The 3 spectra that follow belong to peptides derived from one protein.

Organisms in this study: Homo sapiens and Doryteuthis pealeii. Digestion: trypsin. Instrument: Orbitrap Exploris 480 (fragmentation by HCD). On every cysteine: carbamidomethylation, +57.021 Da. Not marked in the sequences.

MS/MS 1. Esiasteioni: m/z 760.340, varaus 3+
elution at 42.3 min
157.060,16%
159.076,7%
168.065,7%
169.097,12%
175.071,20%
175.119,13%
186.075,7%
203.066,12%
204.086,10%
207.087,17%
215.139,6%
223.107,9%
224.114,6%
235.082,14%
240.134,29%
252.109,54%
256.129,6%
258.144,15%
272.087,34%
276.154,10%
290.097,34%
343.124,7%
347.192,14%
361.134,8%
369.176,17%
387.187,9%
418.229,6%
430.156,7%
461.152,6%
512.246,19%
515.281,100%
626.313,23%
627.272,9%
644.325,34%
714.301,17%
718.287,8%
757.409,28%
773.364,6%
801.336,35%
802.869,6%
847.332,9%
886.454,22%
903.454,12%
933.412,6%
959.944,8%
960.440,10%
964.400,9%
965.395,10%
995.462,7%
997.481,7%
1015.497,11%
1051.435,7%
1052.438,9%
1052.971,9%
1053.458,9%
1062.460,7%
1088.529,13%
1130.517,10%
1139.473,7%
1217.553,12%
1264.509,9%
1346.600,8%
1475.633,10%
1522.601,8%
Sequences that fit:
1. SSDASVEKEESDEEIEPAAEK (secure, 99%)
Fragment assignments: 515.281 (y5); 644.325 (y6); 290.097 (b3); 272.087 (b3-H2O); 240.134 (internal-PAA); 757.409 (y7); 626.313 (y6-H2O); 886.454 (y8); 175.071 (b2); 369.176 (internal-EPAA); 157.060 (b2-H2O); 258.144 (y5^2); 347.192 (y3); 1217.553 (y11); 169.097 (internal-PA); 203.066 (internal-SD); 1015.497 (y9); 960.440 (y17^2 iso1); 276.154 (y2); 1130.517 (y10); 1475.633 (y13); 1052.971 (y19^2); 1264.509 (b12); 387.187 (internal-EKE); 1522.601 (b14); 959.944 (y17^2); 1346.600 (y12); 361.134 (b4); 995.462 (y18^2); 159.076 (internal-AS); 343.124 (b4-H2O); 430.156 (b5-H2O); 1062.460 (b10); 997.481 (y9-H2O); 933.412 (b9); 418.229 (y4); 461.152 (internal-EESD)

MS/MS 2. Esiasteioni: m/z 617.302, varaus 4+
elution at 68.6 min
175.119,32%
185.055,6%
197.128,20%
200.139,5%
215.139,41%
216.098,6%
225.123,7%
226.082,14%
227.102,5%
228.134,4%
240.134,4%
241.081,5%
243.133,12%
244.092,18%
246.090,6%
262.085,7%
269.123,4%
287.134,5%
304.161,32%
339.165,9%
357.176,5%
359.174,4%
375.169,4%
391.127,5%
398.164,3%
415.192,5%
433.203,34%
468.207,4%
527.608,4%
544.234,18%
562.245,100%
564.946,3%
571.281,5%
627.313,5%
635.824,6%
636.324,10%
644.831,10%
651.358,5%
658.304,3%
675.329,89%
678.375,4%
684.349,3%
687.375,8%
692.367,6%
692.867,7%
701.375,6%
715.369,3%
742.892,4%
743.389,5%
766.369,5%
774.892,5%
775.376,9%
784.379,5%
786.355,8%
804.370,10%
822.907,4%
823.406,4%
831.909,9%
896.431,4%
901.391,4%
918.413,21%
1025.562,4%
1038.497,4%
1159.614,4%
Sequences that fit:
1. EINEKSTKIMNIM[Oxidation]NELEEER (probable, 95%)
Fragment assignments: 562.245 (y4); 675.329 (y5); 215.139 (a2); 433.203 (y3); 304.161 (y2); 175.119 (y1); 918.413 (y7); 244.092 (internal-NE); 544.234 (y4-H2O); 226.082 (internal-NE-H2O); 243.133 (b2); 644.831 (b11^2); 636.324 (b11-NH3^2); 804.370 (y6); 831.909 (b14^2); 339.165 (b3-H2O); 786.355 (y6-H2O); 692.867 (b12-H2O^2 iso1); 225.123 (b2-H2O); 262.085 (internal-M[Oxidation]N); 701.375 (b12^2); 692.367 (b12-H2O^2); 635.824 (b11-H2O^2); 246.090 (internal-MN); 216.098 (internal-NE-CO); 357.176 (b3); 415.192 (y3-H2O); 200.139 (internal-IN-CO); 784.379 (b7-H2O); 774.892 (b13^2); 766.369 (b13-NH3^2); 391.127 (internal-M[Oxidation]NE); 287.134 (y2-NH3); 823.406 (b14-NH3^2); 359.174 (internal-IMN); 375.169 (internal-NIM[Oxidation]); 901.391 (y7-NH3); 468.207 (b4-H2O); 228.134 (internal-IN); 896.431 (b15^2); 822.907 (b14-H2O^2); 1025.562 (b9-H2O); 658.304 (y5-NH3)

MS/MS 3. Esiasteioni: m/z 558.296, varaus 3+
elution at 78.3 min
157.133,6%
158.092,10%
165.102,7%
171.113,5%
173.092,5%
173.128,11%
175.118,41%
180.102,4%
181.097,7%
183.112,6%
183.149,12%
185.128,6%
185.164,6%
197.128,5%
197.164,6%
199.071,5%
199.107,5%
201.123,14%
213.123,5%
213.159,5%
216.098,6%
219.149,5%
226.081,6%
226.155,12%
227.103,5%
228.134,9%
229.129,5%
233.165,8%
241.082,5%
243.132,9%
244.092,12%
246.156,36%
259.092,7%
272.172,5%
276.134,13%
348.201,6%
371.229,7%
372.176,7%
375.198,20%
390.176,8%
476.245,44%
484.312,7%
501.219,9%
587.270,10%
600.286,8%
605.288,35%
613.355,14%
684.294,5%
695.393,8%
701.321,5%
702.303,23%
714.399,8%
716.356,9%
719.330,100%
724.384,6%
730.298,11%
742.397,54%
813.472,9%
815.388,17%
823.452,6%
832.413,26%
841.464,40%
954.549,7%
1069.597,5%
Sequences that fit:
1. KIELEEVLNETEAR (secure, 99%)
Fragment assignments: 719.330 (y6); 742.397 (b6); 476.245 (y4); 175.118 (y1); 841.464 (b7); 246.156 (y2); 605.288 (y5); 832.413 (y7); 702.303 (y6-NH3); 375.198 (y3); 815.388 (y7-NH3); 613.355 (b5); 244.092 (internal-NE); 158.092 (y1-NH3); 501.219 (internal-ELEE); 228.134 (internal-LN); 813.472 (a7); 243.132 (internal-IE); 716.356 (y12^2); 714.399 (a6); 954.549 (b8); 484.312 (b4); 372.176 (internal-ELE); 259.092 (internal-EE); 371.229 (b3); 185.164 (internal-VL-CO); 823.452 (b7-H2O); 724.384 (b6-H2O); 226.081 (internal-NE-H2O); 216.098 (internal-NE-CO); 241.082 (internal-EE-H2O); 213.159 (internal-VL); 229.129 (y2-NH3); 701.321 (y6-H2O)

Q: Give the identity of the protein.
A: Non-muscle myosin II heavy chain (Q8SWQ7, Doryteuthis pealeii).